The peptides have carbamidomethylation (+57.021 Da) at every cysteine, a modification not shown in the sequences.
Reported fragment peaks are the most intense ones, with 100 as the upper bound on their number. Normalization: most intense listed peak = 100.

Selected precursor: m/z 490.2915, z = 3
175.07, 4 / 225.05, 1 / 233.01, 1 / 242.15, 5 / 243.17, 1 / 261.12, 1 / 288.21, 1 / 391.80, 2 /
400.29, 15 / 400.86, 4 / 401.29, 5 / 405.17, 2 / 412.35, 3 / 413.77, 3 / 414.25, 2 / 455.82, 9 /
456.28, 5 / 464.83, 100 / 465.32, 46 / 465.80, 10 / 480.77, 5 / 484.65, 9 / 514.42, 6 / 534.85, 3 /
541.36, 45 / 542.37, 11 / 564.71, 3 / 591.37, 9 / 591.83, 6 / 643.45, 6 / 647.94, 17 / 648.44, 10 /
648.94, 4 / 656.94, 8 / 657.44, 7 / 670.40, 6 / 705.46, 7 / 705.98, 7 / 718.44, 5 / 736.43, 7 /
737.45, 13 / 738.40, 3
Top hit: RALAEEREILLR
Confidence: 99%
Alternative assignments: none found
Mods: none
Elemental formula: C63H113N21O19
Calculated mass: 1467.8522 Da
Error: +0.3 ppm
Explained intensity: 61%
From protein: YtxH domain-containing protein (BAE27_05645, A0A1E7YVF9)
Fragment annotation:
175.07,y1
288.21,y2
400.29,y6^2
412.35,b4
413.77,b7^2
455.82,y7-18^2
464.83,y7^2
484.65,precursor-18^3
514.42,y4
534.85,b9^2
541.36,b5
542.37,b5 iso1
591.37,b10^2
643.45,y5
647.94,b11^2 or y11-18^2
656.94,y11^2
670.40,b6

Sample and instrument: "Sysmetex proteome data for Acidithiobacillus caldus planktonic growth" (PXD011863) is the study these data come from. organism=Acidithiobacillus caldus. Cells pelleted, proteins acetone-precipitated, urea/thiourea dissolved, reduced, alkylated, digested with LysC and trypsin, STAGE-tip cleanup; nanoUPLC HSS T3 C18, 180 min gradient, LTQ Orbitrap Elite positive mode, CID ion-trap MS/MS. Experimental condition: material: planktonic cells. Digestion protease: trypsin. Mass spectrometer: LTQ Orbitrap Elite. Expect fragment mass errors of up to 0.5 m/z.